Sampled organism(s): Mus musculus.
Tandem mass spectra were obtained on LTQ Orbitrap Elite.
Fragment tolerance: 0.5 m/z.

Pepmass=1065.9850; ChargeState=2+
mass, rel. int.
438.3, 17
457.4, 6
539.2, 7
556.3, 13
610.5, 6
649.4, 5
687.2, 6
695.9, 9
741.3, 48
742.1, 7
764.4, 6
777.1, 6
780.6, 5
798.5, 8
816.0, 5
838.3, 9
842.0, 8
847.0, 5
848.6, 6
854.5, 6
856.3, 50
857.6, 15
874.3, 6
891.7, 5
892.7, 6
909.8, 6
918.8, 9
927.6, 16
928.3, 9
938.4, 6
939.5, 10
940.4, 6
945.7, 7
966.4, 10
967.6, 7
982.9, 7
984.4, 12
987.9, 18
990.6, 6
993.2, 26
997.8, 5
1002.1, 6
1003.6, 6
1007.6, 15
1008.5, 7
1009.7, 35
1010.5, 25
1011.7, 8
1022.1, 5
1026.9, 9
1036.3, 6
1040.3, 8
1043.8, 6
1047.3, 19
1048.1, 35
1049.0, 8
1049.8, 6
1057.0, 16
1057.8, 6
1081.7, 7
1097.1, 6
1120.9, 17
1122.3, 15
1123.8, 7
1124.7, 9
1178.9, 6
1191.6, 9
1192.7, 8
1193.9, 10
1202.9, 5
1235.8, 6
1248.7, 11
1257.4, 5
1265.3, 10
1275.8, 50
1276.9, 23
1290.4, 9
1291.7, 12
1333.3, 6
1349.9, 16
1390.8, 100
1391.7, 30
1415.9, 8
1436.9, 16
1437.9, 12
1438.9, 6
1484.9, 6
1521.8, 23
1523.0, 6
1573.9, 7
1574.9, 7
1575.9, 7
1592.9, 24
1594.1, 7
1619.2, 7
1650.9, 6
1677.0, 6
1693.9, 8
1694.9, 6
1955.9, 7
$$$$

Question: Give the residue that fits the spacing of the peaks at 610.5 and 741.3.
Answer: A gap of 130.8 fits methionine (M), residue mass 131.0.

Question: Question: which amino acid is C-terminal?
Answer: Lysine, written K.

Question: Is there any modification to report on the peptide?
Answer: Reportable modification: yes; carbamidomethylation on C16.

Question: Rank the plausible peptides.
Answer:
1) AKLAEQAERYDDMATC(cam)MK - very strong

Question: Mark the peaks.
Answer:
mz,ion
1390.8,b12
856.3,y7
1275.8,b11
741.3,y6
1391.7,b12 M+1
993.2,b17^2
1592.9,b14
1521.8,b13
1276.9,b11 M+1
438.3,y3
927.6,b16^2
1057.0,parent-H2O^2
966.4,y16^2
1693.9,b15
539.2,y4
742.1,y6 M+1
610.5,y5
1523.0,b13 M+1
1694.9,b15 M+1
1677.0,b15-NH3

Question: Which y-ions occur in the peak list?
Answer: y3, y4, y5, y6, y7 and y16.

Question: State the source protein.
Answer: 14-3-3 protein theta (Ywhaq, P68254), residues 10 to 27.

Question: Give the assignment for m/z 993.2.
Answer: The peak at m/z 993.2 belongs to b17^2, i.e. the first 17 residues (AKLAEQAERYDDMATCM), charge 2+.

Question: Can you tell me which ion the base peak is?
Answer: The ion observed at m/z 1390.8 is b12. It represents the first 12 residues (AKLAEQAERYDD), charge 1+.